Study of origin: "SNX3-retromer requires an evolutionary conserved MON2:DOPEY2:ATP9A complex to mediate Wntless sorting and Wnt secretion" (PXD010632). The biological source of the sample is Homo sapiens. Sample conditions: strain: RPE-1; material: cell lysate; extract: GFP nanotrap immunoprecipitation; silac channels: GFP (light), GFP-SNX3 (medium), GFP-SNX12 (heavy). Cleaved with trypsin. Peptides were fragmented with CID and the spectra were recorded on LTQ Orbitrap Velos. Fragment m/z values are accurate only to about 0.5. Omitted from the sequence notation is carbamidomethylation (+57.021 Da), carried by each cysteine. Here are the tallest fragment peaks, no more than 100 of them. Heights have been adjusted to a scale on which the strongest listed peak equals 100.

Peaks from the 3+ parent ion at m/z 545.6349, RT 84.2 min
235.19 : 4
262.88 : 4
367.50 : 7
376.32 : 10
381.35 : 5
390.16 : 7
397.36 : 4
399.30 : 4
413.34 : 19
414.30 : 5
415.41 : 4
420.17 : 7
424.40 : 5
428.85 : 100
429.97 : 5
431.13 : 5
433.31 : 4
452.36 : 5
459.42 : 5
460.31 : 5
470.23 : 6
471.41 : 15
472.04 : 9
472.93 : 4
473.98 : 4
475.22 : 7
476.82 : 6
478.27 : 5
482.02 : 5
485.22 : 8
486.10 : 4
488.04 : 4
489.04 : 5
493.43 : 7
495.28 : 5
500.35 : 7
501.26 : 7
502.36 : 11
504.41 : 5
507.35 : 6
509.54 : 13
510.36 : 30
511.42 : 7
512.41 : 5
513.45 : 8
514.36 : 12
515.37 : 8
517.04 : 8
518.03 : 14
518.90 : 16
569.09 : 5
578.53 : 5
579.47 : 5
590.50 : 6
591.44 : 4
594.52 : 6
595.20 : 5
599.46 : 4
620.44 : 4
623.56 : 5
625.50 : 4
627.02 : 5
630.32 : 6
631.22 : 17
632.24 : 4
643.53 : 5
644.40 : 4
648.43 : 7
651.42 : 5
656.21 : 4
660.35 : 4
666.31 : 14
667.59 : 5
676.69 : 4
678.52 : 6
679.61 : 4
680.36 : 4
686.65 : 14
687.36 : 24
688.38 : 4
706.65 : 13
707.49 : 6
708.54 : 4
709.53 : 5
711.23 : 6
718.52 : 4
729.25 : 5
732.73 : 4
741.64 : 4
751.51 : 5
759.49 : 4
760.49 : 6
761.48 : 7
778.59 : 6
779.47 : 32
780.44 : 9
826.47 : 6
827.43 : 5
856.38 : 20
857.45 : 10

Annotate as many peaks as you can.
y5 631.22
y7 856.38
y7^2 428.85
b6 666.31
b7 779.47
y8^2 or y4-NH3 485.22
y5 iso1 632.24
b7 iso1 780.44
y7 iso1 857.45

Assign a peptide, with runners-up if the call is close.
IR(+10)ELGSLPQEAFEK(+8)
Probability: 0.99

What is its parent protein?
Structural maintenance of chromosomes protein 3 (SMC3, Q9UQE7), residues 943 to 956.